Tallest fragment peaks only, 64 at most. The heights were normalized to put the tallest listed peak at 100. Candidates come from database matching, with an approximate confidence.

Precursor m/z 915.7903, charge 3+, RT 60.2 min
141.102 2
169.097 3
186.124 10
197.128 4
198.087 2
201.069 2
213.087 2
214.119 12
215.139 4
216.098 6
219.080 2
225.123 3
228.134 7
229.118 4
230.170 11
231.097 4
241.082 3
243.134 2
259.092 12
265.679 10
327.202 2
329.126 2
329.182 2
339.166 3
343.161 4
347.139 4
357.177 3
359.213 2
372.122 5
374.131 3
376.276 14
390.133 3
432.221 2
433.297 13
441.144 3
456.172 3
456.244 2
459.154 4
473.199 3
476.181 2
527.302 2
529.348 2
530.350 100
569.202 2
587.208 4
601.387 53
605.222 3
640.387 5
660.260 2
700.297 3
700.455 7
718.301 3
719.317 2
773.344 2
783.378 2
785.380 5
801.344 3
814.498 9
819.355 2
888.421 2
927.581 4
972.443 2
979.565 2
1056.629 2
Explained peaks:
ion	m/z
int(AP-28)	141.102
int(AP)	169.097
int(VN-28)	186.124
int(LT-18)	197.128
int(SQ-18)	198.087
int(MS-18)	201.069
int(VN)	214.119
int(LT)	215.139
int(SQ)	216.098
int(MS)	219.080
int(EI-18)	225.123
int(IN)	228.134
int(VE)	229.118
cleaved tag	230.170
a2	231.097
b2-18	241.082
int(EI)	243.134
b2	259.092
y3^2+	265.679
int(INV)	327.202
int(MSQ-18)	329.126
int(SQL)	329.182
int(EIN-18)	339.166
int(NVE)	343.161
int(MSQ)	347.139
int(EIN)	357.177
b3-18	372.122
int(NSGD)	374.131
y1	376.276
b3	390.133
y2	433.297
int(NVEI)	456.244
b4-18	459.154
int(EMSQ)	476.181
y3	530.350
b5-18	587.208
y4	601.387
b5	605.222
b6-18	700.297
y5	700.455
b6	718.301
b7-18	801.344
y6	814.498
b7	819.355
y7	927.581
y8	1056.629
Top candidate: EEMSQLTGQNSGDVNVEINVAPGK(+229.16) - confident
PTMs: a TMT 6/10/11-plex tag on K24
Chemical formula: C111[13C]4H190N31[15N]O43S
Precursor error: +0.0 ppm
Precursor neutral mass: 2744.349 Da
Order taken from the database: S4-Q5, G8-V16

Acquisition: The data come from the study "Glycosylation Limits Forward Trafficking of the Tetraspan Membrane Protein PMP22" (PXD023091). The specimen is from Homo sapiens. Digestion protease: trypsin. The fragments were produced by HCD.